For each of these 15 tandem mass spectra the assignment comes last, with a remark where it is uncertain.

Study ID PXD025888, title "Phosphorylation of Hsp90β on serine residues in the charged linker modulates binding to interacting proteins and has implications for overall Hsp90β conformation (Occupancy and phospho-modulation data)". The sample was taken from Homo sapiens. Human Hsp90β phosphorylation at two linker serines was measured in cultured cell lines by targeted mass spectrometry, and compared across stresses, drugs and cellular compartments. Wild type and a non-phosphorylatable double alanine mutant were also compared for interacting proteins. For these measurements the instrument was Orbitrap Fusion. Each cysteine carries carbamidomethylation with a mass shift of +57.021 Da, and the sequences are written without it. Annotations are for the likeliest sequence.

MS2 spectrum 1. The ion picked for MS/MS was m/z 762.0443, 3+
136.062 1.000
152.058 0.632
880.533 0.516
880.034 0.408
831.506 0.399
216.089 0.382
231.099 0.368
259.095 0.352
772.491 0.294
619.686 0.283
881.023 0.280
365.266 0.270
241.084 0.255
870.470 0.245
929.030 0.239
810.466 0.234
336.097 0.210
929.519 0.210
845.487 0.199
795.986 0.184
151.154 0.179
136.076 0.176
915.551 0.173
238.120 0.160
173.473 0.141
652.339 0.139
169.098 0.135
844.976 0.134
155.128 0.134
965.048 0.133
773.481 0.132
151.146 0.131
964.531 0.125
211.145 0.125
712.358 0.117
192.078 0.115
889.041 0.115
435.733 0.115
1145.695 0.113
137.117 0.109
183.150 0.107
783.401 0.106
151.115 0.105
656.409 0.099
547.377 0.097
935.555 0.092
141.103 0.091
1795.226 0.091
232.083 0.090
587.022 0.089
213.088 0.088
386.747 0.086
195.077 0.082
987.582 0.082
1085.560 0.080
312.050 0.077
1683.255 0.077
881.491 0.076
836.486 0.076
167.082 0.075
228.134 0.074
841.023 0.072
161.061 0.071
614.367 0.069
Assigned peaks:
y1 +K[+8.0142]	155.128
y3 +PL	365.266
y7	870.470
y7^2	435.733
y13^2	810.466
y16^3 +PAS[+79.9663]	652.339
b2 +EE	259.095
y1-H2O	137.117
y5-H3PO4	547.377
y7-H3PO4	772.491
y7-H3PO4^2	386.747
y8-H3PO4	935.555
y10-H3PO4	1145.695
y11-H3PO4^2	656.409
y14-H3PO4^2	844.976
y16-H3PO4^2	929.030
y17-H3PO4^2	964.531
b2-H2O	241.084
a2	231.099
internal PAS[+79.9663]	336.097
immonium Y	136.076
y7-H3PO4+i	773.481
y14-H3PO4^2+i	845.487
y16-H3PO4^2+i	929.519
y17-H3PO4^2+i	965.048
Interpretation: EEAPAS[+79.9663]PLR[+10.0083]PLYPQIS[+79.9663]PLK[+8.0142] - 0.99
Chemical formula: C85[13C]12H158N18[15N]6O34P2; Intensity explained: 39%; Backbone bonds with an ion: 6 of 18; Measured neutral mass: 2283.111 Da

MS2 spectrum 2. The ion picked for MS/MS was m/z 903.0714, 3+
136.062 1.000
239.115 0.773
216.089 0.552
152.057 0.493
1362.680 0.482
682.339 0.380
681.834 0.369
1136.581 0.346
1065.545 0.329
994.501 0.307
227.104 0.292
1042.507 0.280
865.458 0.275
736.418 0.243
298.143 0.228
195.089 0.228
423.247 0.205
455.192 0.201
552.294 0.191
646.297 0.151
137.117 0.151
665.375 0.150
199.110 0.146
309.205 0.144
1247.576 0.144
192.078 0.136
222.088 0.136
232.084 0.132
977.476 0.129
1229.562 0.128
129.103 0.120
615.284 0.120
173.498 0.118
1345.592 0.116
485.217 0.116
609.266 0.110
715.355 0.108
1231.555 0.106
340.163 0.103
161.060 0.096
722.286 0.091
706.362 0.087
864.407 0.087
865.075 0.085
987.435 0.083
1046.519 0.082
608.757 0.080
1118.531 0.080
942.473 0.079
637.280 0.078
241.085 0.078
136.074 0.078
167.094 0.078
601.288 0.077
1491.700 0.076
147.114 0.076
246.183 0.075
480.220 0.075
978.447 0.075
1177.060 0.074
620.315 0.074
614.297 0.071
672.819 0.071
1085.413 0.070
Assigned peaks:
y3 +GPK[+8.0142]	309.205
y4 +N	423.247
y5 +E	552.294
y6 +L	665.375
y7 +A	736.418
y8 +E	865.458
y9 +E	994.501
y10 +A	1065.545
y11 +A	1136.581
y13 +PE	1362.680
y13^2	681.834
y14 +E	1491.700
b2 +TH	239.115
b3 +T	340.163
b4 +D	455.192
b10^2	608.757
y1-H2O	137.117
y9-NH3	977.476
b9-H2O	1085.413
b10-H3PO4	1118.531
b11-H3PO4	1247.576
b12-H3PO4^2	672.819
internal EP-CO	199.110
internal EP	227.104
internal PEA	298.143
b10^2+i	609.266
y13^2+i	682.339
Interpretation: THTDS[+79.9663]SEK[+8.0142]ELEPEAAEEALENGPK[+8.0142] - 0.60 or THTDSS[+79.9663]EK[+8.0142]ELEPEAAEEALENGPK[+8.0142] - 0.40
The fragments leave the site open.
Measured neutral mass: 2706.192 Da

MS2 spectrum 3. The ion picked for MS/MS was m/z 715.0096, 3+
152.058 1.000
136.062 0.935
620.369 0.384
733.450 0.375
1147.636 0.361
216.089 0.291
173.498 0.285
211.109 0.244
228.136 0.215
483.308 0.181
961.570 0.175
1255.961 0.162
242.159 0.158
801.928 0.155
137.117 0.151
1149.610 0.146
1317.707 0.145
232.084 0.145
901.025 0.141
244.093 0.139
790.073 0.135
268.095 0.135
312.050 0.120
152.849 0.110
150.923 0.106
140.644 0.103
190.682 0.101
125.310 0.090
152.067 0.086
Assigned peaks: nothing assigned
Interpretation: not identified
Measured neutral mass: 2142.007 Da

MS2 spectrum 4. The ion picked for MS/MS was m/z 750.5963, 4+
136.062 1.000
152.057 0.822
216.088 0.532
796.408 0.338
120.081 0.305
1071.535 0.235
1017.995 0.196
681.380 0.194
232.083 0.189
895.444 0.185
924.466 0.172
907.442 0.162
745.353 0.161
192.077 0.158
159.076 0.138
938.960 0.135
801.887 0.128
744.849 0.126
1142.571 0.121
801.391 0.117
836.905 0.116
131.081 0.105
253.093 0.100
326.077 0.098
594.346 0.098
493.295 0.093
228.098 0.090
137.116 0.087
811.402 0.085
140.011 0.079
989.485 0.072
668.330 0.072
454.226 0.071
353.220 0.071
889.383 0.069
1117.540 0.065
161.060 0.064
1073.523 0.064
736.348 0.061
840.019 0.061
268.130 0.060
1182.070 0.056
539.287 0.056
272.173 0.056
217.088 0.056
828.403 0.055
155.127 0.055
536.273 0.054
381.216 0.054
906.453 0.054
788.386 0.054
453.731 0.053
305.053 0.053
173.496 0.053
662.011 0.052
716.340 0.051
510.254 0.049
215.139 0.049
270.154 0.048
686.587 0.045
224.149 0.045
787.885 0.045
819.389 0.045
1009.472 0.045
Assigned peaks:
y1 +K[+8.0142]	155.127
y2 +D	270.154
y4 +SK[+8.0142]	493.295
y5 +T	594.346
y6 +S	681.380
y7 +D	796.408
y8 +Q	924.466
y9 +F	1071.535
y9^2	536.273
y10 +A	1142.571
y14^2	811.402
y16^2 +PA	895.444
y17^2 +S	938.960
y18^2 +T	989.485
y19^2 +G	1017.995
y21^2 +AQ	1117.540
y22^2 +E	1182.070
y22^3	788.386
b2 +SA	159.076
b3 +S[+79.9663]	326.077
y1-H2O	137.116
y8-H2O	906.453
y8-NH3	907.442
y8-H2O^2	453.731
y8-NH3^2	454.226
y19-NH3^2	1009.472
y20-NH3^2	1073.523
b3-H3PO4	228.098
b6-H3PO4	539.287
b7-H3PO4	668.330
a2	131.081
internal TI	215.139
internal SK[+8.0142]	224.149
internal HD	253.093
immonium F	120.081
Interpretation: SAS[+79.9663]PTIEAQGTSPAHDNIAFQDSTSK[+8.0142]DK[+8.0142] - 0.95
Chemical formula: C109[13C]12H192N31[15N]4O51P; Intensity explained: 47%; Backbone bonds with an ion: 18 of 27; Measured neutral mass: 2998.356 Da

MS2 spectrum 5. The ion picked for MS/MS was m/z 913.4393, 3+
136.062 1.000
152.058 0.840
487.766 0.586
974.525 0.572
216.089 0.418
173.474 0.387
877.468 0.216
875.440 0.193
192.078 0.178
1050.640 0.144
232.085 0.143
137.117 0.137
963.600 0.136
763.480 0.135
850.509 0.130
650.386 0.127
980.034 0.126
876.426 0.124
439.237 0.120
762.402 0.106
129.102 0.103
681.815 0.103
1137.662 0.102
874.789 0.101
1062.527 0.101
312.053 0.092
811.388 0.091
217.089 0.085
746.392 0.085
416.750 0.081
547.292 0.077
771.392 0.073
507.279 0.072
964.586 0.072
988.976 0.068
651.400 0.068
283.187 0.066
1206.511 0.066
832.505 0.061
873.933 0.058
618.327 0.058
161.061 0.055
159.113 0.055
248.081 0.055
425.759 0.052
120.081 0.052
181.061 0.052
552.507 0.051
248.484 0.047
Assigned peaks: nothing assigned
Interpretation: no reliable match
Measured neutral mass: 2737.296 Da

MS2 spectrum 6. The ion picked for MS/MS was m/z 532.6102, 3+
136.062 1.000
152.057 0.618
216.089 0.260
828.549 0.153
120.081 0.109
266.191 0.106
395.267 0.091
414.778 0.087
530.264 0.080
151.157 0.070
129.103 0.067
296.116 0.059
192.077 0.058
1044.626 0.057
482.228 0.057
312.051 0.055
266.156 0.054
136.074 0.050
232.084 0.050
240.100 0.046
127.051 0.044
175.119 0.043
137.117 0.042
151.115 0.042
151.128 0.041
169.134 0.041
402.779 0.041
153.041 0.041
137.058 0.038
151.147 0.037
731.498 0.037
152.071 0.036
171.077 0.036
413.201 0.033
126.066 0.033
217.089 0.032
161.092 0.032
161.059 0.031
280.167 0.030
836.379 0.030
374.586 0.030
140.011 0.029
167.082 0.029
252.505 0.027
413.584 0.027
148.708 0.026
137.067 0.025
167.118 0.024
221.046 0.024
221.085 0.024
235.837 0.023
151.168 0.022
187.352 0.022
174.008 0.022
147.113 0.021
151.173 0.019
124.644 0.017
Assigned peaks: nothing assigned
Interpretation: unknown
Measured neutral mass: 1594.809 Da

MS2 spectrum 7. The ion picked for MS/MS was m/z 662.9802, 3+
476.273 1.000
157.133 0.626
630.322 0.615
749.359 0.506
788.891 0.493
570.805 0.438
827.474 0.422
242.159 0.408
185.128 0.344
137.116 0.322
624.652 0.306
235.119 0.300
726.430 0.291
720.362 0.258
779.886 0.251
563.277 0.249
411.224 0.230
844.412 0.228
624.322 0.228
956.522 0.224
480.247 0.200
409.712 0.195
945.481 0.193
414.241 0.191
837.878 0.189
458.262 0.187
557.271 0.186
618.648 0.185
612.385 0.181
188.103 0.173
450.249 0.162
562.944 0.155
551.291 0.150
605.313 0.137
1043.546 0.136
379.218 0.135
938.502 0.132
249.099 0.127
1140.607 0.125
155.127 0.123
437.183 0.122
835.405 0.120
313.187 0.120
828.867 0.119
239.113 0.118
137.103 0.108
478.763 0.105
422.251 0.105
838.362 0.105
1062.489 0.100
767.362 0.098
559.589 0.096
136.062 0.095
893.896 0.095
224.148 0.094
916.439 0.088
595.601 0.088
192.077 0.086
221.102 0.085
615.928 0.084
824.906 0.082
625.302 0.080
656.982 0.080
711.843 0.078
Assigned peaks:
y1 +K[+8.0142]	155.127
y2 +S	242.159
y3 +H	379.218
y4 +P	476.273
y5 +K[+8.0142]	612.385
y6 +N	726.430
y7 +T	827.474
y7^2	414.241
y8 +E	956.522
y8^2	478.763
y9 +S	1043.546
y10 +P	1140.607
y10^2	570.805
y14^2	837.878
b2 +AL	185.128
b3 +Q	313.187
b4 +H	450.249
b5 +T	551.291
y1-H2O	137.116
y2-H2O	224.148
y4-H2O	458.262
y8-H2O	938.502
y11-H3PO4^2	605.313
y13-H3PO4^2	720.362
y14-H3PO4^2	788.891
y14-H2O^2	828.867
b7-H3PO4	749.359
b10-H3PO4	1062.489
a2	157.133
a4	422.251
parent-H3PO4^3	630.322
parent-H2O^3	656.982
internal HT-H2O	221.102
internal PH	235.119
internal HT	239.113
Interpretation: ALQHTES[+79.9663]PSETNK[+8.0142]PHSK[+8.0142] - 0.99
Chemical formula: C67[13C]12H128N21[15N]4O32P; Intensity explained: 68%; Backbone bonds with an ion: 14 of 16; Measured neutral mass: 1985.919 Da

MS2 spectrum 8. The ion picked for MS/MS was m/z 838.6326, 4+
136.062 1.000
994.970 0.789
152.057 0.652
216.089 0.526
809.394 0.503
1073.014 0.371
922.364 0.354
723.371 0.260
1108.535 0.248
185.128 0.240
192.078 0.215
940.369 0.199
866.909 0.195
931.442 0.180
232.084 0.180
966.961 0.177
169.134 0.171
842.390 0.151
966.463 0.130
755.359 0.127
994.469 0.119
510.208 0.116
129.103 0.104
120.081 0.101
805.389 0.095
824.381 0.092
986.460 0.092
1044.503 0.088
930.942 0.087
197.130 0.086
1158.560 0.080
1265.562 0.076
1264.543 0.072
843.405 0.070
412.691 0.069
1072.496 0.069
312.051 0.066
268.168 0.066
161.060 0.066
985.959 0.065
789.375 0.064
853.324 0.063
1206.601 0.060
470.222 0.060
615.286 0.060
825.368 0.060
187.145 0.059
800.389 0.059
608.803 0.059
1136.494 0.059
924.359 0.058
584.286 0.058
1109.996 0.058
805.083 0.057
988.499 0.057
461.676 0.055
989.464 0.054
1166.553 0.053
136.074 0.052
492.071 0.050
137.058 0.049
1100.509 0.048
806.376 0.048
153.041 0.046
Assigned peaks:
y1 +R[+10.0083]	185.128
y9	988.499
y12^2 +YQR[+10.0083]	723.371
y14^2 +GD	809.394
y15^2 +D	866.909
y16^2 +Q	930.942
y17^2 +A	966.463
y18^2 +G	994.970
y19^2 +V	1044.503
y20^2 +G	1073.014
y21^2 +A	1108.535
y23^2 +PV	1206.601
b2^2 +HS[+79.9663]	153.041
b8	853.324
b9 +S	940.369
b11 +PV	1136.494
b13 +AG	1264.543
b29^3	994.469
y14-H2O^2	800.389
y18-H2O^2	985.959
b8-H3PO4	755.359
b9-H3PO4	842.390
b9-H2O	922.364
b9-H2O^2	461.676
b10-H3PO4^2	470.222
b10-H2O^2	510.208
b21-H3PO4^2	986.460
internal PV-CO	169.134
internal PV	197.130
internal PVA	268.168
immonium F	120.081
immonium Y	136.074
b9-H3PO4+i	843.405
y16^2+i	931.442
y17^2+i	966.961
b13+i	1265.562
Interpretation: HS[+79.9663]LSSGGFSPVAGVGAQDGDYQR[+10.0083]PHSAQPADR[+10.0083] - 0.70 or HSLS[+79.9663]SGGFSPVAGVGAQDGDYQR[+10.0083]PHSAQPADR[+10.0083] - 0.15 or HSLSS[+79.9663]GGFSPVAGVGAQDGDYQR[+10.0083]PHSAQPADR[+10.0083] - 0.10
The fragments leave the site open.
Measured neutral mass: 3350.501 Da

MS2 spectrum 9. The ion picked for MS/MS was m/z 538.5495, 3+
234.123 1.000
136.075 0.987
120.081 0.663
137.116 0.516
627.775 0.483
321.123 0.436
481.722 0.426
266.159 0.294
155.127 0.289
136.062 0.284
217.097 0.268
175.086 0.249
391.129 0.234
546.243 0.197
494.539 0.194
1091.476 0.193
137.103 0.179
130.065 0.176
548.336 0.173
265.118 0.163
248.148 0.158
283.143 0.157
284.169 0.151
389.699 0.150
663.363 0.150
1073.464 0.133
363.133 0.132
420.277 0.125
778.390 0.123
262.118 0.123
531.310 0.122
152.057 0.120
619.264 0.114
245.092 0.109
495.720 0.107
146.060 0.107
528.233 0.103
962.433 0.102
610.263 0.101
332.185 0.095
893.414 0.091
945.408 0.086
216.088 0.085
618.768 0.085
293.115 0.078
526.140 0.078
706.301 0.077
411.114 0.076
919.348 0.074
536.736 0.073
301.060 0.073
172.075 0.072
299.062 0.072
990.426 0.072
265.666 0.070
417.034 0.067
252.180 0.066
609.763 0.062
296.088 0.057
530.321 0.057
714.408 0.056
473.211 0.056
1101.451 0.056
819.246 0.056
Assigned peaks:
y1 +K[+8.0142]	155.127
y2 +E	284.169
y3 +K[+8.0142]	420.277
y4 +Q	548.336
y5 +D	663.363
y5^2	332.185
y6 +D	778.390
y6^2	389.699
y7 +D	893.414
b2 +NF	262.118
y1-H2O	137.116
y2-H2O	266.159
y4-H2O	530.321
y4-NH3	531.310
y4-H2O^2	265.666
y8-H3PO4	962.433
y8-H3PO4^2	481.722
y9-H3PO4	1091.476
y9-H3PO4^2	546.243
y10-H3PO4^2	627.775
b2-NH3	245.092
a2	234.123
internal YE-CO	265.118
internal YE	293.115
immonium F	120.081
immonium Y	136.075
Interpretation: NFYES[+79.9663]DDDQK[+8.0142]EK[+8.0142] - 0.99
Chemical formula: C52[13C]12H93N12[15N]4O30P; Intensity explained: 60%; Backbone bonds with an ion: 8 of 11; Measured neutral mass: 1612.627 Da

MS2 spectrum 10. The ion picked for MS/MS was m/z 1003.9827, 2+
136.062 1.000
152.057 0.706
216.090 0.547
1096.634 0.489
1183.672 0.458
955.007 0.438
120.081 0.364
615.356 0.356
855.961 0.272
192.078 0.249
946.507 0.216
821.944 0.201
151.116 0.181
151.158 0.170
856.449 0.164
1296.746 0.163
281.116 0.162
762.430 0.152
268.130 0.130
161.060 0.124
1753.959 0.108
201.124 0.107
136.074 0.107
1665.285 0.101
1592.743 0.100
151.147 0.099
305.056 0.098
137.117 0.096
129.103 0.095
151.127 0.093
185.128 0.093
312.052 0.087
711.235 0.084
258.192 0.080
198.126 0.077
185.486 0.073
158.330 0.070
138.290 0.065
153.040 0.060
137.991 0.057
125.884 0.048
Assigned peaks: nothing assigned
Interpretation: unassigned
Measured neutral mass: 2005.951 Da

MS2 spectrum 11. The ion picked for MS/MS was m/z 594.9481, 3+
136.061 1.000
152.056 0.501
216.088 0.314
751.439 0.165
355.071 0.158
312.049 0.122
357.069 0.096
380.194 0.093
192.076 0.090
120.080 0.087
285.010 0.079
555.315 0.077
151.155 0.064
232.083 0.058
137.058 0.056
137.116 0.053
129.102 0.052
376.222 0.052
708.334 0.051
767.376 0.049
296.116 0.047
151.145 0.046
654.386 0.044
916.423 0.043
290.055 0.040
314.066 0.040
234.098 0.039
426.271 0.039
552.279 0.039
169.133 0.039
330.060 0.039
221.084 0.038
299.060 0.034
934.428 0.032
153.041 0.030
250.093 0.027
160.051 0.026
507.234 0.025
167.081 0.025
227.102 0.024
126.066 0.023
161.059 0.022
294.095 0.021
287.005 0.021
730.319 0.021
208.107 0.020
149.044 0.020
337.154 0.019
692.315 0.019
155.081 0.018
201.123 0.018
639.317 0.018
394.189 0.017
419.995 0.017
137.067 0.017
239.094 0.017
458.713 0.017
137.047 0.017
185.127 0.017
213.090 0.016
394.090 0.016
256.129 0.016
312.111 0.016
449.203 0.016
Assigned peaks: nothing assigned
Interpretation: none found
Measured neutral mass: 1781.822 Da

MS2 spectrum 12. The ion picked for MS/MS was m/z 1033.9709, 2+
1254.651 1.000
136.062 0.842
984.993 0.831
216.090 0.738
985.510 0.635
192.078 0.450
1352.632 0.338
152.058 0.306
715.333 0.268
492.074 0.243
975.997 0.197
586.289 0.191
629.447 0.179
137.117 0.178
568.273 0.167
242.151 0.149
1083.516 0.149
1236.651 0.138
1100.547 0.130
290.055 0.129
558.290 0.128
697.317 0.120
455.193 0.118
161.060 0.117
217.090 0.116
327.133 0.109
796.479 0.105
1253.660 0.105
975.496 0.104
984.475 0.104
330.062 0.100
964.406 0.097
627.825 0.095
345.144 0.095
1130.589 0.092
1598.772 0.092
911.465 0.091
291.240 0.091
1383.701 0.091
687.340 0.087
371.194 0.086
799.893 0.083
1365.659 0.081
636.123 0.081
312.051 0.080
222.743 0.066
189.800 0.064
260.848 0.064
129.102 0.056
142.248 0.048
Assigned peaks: nothing assigned
Interpretation: unknown
Measured neutral mass: 2065.927 Da

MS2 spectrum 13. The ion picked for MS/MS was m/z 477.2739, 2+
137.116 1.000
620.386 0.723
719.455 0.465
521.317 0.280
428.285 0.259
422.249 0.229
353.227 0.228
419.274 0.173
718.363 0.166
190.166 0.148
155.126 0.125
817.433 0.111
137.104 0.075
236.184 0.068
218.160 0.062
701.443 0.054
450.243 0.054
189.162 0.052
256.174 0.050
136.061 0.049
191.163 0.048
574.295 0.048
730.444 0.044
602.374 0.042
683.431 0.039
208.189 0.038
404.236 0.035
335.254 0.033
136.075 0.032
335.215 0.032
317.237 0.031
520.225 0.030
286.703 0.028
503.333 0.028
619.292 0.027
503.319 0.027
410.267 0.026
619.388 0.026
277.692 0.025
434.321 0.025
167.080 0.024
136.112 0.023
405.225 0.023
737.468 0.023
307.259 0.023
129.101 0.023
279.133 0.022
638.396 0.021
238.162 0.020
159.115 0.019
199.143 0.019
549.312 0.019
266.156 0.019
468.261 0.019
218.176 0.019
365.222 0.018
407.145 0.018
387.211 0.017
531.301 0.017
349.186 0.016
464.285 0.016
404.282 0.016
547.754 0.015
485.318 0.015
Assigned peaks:
y1 +K[+8.0142]	155.126
y2 +T	256.174
y3 +P	353.227
y4 +S[+79.9663]	520.225
y5 +V	619.292
y6 +V	718.363
y7 +V	817.433
b2 +K[+8.0142]V	236.184
b3 +V	335.254
b4 +V	434.321
y1-H2O	137.116
y2-H2O	238.162
y3-H2O	335.215
y4-H3PO4	422.249
y5-H3PO4	521.317
y6-H3PO4	620.386
y7-H3PO4	719.455
b2-H2O	218.176
b7-H3PO4	701.443
a2	208.189
a3	307.259
parent-H3PO4^2	428.285
internal VV	199.143
Interpretation: K[+8.0142]VVVS[+79.9663]PTK[+8.0142] - 0.99
Chemical formula: C27[13C]12H73N6[15N]4O14P; Intensity explained: 73%; Backbone bonds with an ion: 7 of 7; Measured neutral mass: 952.533 Da

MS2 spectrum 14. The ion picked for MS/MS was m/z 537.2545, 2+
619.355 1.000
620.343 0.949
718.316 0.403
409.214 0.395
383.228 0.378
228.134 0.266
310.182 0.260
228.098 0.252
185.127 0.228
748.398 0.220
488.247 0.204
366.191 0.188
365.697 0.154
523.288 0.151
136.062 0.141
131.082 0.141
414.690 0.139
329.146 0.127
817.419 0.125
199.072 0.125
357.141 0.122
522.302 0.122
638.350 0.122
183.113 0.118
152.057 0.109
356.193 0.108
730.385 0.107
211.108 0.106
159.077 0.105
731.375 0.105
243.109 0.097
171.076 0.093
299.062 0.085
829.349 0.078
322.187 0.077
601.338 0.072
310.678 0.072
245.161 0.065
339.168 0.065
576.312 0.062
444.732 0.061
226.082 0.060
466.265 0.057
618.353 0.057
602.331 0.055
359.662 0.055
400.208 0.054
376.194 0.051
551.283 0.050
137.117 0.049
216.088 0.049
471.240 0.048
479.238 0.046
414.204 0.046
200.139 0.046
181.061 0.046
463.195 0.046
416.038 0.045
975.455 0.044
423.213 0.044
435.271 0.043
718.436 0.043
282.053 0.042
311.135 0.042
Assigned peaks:
y1 +R[+10.0083]	185.127
y3 +PT	383.228
y5^2 +GT[+79.9663]	311.135
y6 +P	718.316
y6^2	359.662
b2 +LN	228.134
b3 +Q	356.193
y4-H3PO4	466.265
y5-H3PO4	523.288
y6-H3PO4	620.343
y7-H3PO4	748.398
y7-NH3	829.349
y7-H2O^2	414.690
b2-NH3	211.108
b3-NH3	339.168
a2	200.139
internal NQ	243.109
Interpretation: LNQPGT[+79.9663]PTR[+10.0083] - 0.95
Chemical formula: C35[13C]6H71N10[15N]4O17P; Intensity explained: 38%; Backbone bonds with an ion: 5 of 8; Measured neutral mass: 1072.494 Da

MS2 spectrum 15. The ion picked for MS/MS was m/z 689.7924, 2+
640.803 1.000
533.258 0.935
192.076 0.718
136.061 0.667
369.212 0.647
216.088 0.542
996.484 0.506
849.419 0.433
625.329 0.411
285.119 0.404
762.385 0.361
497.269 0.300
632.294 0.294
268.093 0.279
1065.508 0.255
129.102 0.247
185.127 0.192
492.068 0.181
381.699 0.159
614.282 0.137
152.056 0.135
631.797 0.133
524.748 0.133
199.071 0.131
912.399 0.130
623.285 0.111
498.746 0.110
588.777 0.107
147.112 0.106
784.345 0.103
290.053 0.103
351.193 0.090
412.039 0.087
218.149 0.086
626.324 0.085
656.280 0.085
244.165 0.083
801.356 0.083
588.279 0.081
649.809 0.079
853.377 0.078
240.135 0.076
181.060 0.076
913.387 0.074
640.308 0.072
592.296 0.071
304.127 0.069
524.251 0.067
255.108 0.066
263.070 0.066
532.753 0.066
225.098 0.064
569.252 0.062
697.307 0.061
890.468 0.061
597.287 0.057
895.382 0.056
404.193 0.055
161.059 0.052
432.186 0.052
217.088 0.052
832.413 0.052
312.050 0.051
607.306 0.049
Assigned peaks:
y1 +R[+10.0083]	185.127
y3 +PS	369.212
y4 +Q	497.269
y5 +Q	625.329
y6 +H	762.385
y6^2	381.699
y7 +S	849.419
y8 +F	996.484
y8^2	498.746
y9-H3PO4	1065.508
y9-H3PO4^2	533.258
y10-H3PO4^2	597.287
b2-NH3	199.071
b3-H3PO4	285.119
b4-H3PO4	432.186
b6-H3PO4	656.280
b8-H3PO4	912.399
parent-H3PO4^2	640.803
internal SH	225.098
y5+i	626.324
b8-H3PO4+i	913.387
Interpretation: SQS[+79.9663]FSHQQPSR[+10.0083] - 0.99
Chemical formula: C47[13C]6H82N15[15N]4O22P; Intensity explained: 52%; Backbone bonds with an ion: 7 of 10; Measured neutral mass: 1377.570 Da